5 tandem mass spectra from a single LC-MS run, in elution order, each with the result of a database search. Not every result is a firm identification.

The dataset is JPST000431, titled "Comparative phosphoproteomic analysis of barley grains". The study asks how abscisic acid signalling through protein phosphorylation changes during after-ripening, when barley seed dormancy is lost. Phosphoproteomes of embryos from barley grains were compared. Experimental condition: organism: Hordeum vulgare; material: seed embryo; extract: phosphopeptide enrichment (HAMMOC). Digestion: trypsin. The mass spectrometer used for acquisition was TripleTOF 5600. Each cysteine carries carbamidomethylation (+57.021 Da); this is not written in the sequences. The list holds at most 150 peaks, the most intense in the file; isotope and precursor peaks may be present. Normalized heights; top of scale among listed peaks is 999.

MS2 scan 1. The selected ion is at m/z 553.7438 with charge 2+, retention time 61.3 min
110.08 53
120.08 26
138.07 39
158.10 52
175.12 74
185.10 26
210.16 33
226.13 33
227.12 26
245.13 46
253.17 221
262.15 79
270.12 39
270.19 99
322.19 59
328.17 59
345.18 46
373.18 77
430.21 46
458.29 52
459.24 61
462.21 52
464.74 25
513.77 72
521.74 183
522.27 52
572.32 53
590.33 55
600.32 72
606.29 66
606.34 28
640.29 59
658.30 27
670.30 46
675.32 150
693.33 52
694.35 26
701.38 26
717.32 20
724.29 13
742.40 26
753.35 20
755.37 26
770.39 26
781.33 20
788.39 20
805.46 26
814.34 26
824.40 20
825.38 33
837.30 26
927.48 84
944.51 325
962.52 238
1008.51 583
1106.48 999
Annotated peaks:
- 1106.48: p
- 253.17: b2-NH3
- 270.19: b2
- 262.15: y2
- 175.12: y1
- 600.32: b5-H3PO4
- 670.30: y5
- 245.13: y2-NH3
- 120.08: imm. F
- 837.30: y6
Leading candidate: LRS(+79.97)FNM(+15.99)SR
P(correct): 90%
Modifications: phosphorylation on S3 and oxidation on M6 | Share of listed intensity explained: 35%

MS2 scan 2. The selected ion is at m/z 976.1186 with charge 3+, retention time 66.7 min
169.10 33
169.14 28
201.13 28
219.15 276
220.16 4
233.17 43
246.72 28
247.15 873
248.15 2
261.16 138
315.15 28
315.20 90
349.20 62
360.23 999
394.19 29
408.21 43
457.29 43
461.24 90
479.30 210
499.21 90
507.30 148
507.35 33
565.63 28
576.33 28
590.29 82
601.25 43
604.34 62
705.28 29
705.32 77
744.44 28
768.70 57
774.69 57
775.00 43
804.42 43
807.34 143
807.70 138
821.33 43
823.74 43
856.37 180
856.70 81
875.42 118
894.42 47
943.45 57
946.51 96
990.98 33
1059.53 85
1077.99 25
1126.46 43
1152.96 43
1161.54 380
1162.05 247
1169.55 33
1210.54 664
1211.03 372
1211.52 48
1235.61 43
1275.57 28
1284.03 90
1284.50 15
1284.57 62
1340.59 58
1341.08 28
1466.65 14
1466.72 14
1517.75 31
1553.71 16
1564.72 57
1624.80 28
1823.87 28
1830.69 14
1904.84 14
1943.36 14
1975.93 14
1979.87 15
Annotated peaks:
- 360.23: b3
- 247.15: b2
- 1210.54: y25++
- 1161.54: y25-H3PO4++
- 219.15: a2
- 479.30: a4
- 856.37: y26+++
- 507.30: b4
- 261.16: int(FL)
- 875.42: y8
- 461.24: y4
- 1059.53: y10
- 590.29: y5
- 856.70: y26+++ 13C
- 705.32: y6
- 604.34: b5
- 1340.59: y27++
- 943.45: p-H3PO4+++
- 233.17: int(FL-CO)
- 1126.46: y23++
- 169.10: int(PA)
- 394.19: y7-NH3++
- 1275.57: b26-NH3++
- 1624.80: y17-H3PO4
- 1823.87: y19-H3PO4
- 1553.71: y16-H3PO4
- 1466.72: y15-H3PO4
- 1904.84: y19-NH3
- 220.16: a2 13C
- 248.15: b2 13C
Leading candidate: VFLFPASGADQAASGSGS(+79.97)HLAAVDETGQR
P(correct): 45%
Next best: VFLFPASGADQAASGS(+79.97)GSHLAAVDETGQR [25%]; VFLFPASGADQAAS(+79.97)GSGSHLAAVDETGQR [15%]; VFLFPAS(+79.97)GADQAASGSGSHLAAVDETGQR [10%]
Positional isomers that this scan does not fully resolve.

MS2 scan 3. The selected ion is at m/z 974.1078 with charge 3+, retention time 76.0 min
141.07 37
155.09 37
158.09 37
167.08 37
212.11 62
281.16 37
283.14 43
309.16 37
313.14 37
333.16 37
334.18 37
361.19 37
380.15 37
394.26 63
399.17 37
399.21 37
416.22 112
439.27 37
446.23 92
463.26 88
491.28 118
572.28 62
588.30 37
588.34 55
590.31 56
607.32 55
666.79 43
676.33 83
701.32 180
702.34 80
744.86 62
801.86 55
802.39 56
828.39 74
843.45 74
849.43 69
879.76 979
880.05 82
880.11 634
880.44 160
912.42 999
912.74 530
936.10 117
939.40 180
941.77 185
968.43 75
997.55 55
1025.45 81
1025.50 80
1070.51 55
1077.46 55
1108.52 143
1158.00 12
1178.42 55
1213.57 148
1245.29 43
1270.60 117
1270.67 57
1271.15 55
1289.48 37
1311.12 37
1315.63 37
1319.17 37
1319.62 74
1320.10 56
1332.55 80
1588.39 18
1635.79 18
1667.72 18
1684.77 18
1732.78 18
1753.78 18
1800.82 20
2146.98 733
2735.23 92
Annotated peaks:
- 2146.98: y22
- 1213.57: y25-H3PO4++
- 1108.52: y23-H3PO4++
- 1270.60: y27-H3PO4++
- 2735.23: y28
- 676.33: b8-H3PO4
- 968.43: p-NH3+++
- 744.86: y15++
- 607.32: b7
- 801.86: y16++
- 1077.46: y11
- 283.14: b3
- 666.79: y14++
- 588.30: y6
- 158.09: a2
- 334.18: int(FSV)
- 1684.77: y17-NH3
- 1158.00: b24-H2O++
Leading candidate: NAPGGPLS(+79.97)PGGFSVNRPGTGGM(+15.99)MPGMPGAR
P(correct): 40%
Next best: NAPGGPLS(+79.97)PGGFSVNRPGTGGMM(+15.99)PGMPGAR [40%]
Positional isomers that this scan does not fully resolve.

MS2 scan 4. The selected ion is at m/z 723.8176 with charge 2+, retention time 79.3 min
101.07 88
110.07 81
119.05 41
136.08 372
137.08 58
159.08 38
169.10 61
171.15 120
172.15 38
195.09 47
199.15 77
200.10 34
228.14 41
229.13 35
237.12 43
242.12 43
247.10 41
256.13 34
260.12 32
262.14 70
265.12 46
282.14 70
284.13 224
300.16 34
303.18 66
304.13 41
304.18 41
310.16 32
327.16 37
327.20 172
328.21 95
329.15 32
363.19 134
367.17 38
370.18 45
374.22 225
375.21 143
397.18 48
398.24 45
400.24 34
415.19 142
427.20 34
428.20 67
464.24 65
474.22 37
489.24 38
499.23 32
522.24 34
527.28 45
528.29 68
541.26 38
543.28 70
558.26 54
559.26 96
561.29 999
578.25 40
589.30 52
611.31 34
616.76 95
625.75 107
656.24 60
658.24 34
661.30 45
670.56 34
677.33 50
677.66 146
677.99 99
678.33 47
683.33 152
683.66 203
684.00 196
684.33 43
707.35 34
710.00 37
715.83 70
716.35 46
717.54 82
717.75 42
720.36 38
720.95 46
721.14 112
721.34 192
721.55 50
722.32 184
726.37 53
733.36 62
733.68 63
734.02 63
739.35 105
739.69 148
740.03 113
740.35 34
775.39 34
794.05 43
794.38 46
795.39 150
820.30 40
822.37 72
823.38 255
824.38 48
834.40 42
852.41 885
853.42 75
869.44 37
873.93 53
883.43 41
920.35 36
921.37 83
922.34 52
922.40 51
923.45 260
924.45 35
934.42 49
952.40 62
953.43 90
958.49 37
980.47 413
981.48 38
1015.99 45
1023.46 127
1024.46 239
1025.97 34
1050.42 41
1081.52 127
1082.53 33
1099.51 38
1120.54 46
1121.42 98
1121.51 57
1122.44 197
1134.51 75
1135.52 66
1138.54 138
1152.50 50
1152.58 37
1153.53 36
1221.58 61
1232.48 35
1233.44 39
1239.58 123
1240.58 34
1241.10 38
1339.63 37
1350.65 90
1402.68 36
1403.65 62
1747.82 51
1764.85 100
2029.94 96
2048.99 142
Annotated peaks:
- 136.08: imm. Y
- 374.22: y4
- 721.34: y7-H3PO4
- 327.20: b3
- 171.15: a2
- 101.07: imm. Q
- 199.15: b2
- 822.37: y8-H3PO4
- 303.18: y3
- 656.24: y6
- 137.08: imm. Y 13C
- 558.26: y6-H3PO4
- 527.28: b5
- 398.24: b4
- 172.15: a2 13C
- 489.24: y5
- 920.35: y8
- 229.13: y2-NH3
- 611.31: b6-NH3
Leading candidate: VVQAETYS(+79.97)DAGAR
P(correct): 75%
Next best: VVQAET(+79.97)YSDAGAR [15%]
Positional isomers that this scan does not fully resolve.
Another precursor seems to contribute: HGTAHTGPHGHHRPAAAAPADPAYTGTGAGAYPTTDK [z=5] - b2 195.09, y2 262.14, y3 363.19, b4 367.17, y4 464.24, y5 561.29, y7 795.39, y9 923.45, b10 953.43, y10 980.47, y11 1081.52, y12 1138.54

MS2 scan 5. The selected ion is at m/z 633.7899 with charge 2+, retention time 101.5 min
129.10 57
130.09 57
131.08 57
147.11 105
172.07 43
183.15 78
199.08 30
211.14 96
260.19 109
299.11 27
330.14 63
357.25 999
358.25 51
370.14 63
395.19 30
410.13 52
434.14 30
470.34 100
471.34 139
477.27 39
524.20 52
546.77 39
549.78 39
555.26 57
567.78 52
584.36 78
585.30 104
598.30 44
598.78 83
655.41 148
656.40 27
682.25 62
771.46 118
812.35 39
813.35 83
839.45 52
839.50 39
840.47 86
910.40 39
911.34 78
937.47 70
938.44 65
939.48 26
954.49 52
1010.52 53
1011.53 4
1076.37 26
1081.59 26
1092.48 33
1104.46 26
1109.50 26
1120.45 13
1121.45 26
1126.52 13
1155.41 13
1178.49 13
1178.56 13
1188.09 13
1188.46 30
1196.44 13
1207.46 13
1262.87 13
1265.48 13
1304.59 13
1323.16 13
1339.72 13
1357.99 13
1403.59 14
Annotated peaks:
- 357.25: y3
- 655.41: y6
- 260.19: y2
- 147.11: y1
- 470.34: y4
- 211.14: int(LP)
- 183.15: int(LP-CO)
- 330.14: b4
- 130.09: y1-NH3
- 131.08: a2
- 1010.52: y10-H3PO4
- 839.45: y8-H3PO4
- 358.25: y3 13C
- 812.35: b9-H3PO4
- 1120.45: b11
- 1178.49: y11-NH3
Leading candidate: ASGNS(+79.97)DANLPLK
P(correct): 99%
Modifications: phosphorylation on S5 | Share of listed intensity explained: 48%